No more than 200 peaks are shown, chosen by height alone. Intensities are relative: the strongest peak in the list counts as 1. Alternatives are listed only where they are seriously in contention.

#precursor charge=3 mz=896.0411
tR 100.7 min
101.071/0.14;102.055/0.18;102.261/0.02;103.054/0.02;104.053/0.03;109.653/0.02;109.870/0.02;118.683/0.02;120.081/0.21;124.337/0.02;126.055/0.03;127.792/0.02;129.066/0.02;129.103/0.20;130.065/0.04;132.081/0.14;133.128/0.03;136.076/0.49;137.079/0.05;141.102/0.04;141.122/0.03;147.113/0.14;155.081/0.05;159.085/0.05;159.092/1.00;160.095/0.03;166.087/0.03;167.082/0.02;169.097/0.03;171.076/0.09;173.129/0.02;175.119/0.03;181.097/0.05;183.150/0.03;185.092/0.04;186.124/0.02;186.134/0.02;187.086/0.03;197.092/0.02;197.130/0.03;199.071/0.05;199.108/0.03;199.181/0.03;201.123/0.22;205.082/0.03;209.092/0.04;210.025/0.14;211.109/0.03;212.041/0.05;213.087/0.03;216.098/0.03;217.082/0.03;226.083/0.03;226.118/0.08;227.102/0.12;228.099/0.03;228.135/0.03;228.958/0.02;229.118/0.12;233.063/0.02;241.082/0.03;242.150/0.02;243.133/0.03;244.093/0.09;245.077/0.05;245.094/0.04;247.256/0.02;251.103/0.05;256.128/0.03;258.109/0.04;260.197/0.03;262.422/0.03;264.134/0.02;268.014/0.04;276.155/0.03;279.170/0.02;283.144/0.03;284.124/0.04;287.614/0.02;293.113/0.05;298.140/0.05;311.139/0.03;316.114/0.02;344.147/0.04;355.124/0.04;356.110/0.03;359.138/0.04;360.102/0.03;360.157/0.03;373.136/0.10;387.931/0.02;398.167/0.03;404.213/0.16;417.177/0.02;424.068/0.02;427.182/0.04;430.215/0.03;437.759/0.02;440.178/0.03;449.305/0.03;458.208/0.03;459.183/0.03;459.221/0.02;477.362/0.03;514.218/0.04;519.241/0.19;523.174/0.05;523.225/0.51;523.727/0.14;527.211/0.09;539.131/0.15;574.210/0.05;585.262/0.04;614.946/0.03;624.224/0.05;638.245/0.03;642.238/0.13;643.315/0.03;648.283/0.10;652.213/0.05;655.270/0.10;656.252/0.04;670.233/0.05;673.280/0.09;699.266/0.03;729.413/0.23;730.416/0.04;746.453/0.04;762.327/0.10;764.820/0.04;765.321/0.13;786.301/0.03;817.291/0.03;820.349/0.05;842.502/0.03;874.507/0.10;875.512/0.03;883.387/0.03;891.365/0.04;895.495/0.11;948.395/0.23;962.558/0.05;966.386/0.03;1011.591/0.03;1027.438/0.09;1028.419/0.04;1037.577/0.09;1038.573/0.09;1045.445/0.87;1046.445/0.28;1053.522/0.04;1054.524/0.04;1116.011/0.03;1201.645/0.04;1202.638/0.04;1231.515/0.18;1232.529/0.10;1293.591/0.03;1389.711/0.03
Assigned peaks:
ion	m/z
y1	147.113
y2	276.155
y4	404.213
y5	519.241
y6	648.283
y7	762.327
y8	891.365
y9	948.395
y10	1045.445
y10²⁺	523.225
y11	1231.515
b4	459.183
b5	574.210
b6	673.280
b7	820.349
y1-H2O	129.103
y10-H2O	1027.438
y10-NH3	1028.419
y10-H2O²⁺	514.218
b6-H2O	655.270
b6-NH3	656.252
b8-NH3	966.386
internal GA	129.066
internal PG	155.081
internal DI-CO	201.123
internal SQ	216.098
internal ED-CO	217.082
internal EN-H2O	226.083
internal DI	229.118
internal EN	244.093
internal ED	245.077
internal QE	258.109
internal FY-CO	283.144
internal PGE	284.124
internal YE	293.113
internal FY	311.139
internal EDV	344.147
internal QED-H2O	355.124
internal EDD	360.102
internal QED	373.136
internal PGEN	398.167
internal FYE	440.178
internal PGENE	527.211
internal PGENEN[Deamidated]	642.238
Q immonium	101.071
E immonium	102.055
F immonium	120.081
Y immonium	136.076
W immonium	159.092
Y immonium 13C	137.079
W immonium 13C	160.095
y10²⁺ 13C	523.727
y10 13C	1046.445
y11 13C	1232.529
Potential peptides:
1. NSQEDVFYEDDIWPGENEN[Deamidated]GAEK: almost certain
Mods: deamidation on N19
Chemical formula: C115H160N28O47
Precursor error: +0.9 ppm
Share of listed intensity explained: 62%
Backbone bonds with an ion: 14 of 22
Source protein: 5'-3' exoribonuclease 1 (XRN1, Q8IZH2)
Residues the ladder does not order: N1-E4, Y8-I12, G20-A21

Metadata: Organism of origin: Homo sapiens. Sample details: material: T lymphocyte nuclei; extract: TiO2 phosphopeptide enrichment; silac mix: resting vs IL-2 stimulated 5 min. Protease used: trypsin. Fragmentation was carried out by HCD.